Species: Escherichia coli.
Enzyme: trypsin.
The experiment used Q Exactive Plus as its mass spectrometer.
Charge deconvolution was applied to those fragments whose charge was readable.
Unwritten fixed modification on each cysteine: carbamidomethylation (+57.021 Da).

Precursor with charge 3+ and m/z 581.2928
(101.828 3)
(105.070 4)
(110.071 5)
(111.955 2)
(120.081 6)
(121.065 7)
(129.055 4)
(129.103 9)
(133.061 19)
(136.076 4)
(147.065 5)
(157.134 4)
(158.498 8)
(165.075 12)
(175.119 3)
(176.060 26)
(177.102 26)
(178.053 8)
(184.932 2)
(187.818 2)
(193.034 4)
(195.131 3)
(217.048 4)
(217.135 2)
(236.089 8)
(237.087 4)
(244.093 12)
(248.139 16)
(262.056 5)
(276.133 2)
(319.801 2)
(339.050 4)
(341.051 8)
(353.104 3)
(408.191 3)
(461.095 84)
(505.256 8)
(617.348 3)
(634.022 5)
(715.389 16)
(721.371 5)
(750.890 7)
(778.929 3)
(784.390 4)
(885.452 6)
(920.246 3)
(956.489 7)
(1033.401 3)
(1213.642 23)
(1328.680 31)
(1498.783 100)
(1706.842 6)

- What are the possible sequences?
  DQGIDLRNDPLAMQR
Estimated confidence: confident

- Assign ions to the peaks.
  y1 175.12
y4 505.26
y6 715.39
y10 1213.64
y11 1328.68
y12^2 721.37
y13 1498.78
b2 244.09
b14^2 784.39

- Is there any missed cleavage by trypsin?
  1 in total, after R7.

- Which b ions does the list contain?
  b2 and b14.

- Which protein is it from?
  Chaperone protein DnaK (dnaK, P0A6Z0), residues 247 to 261.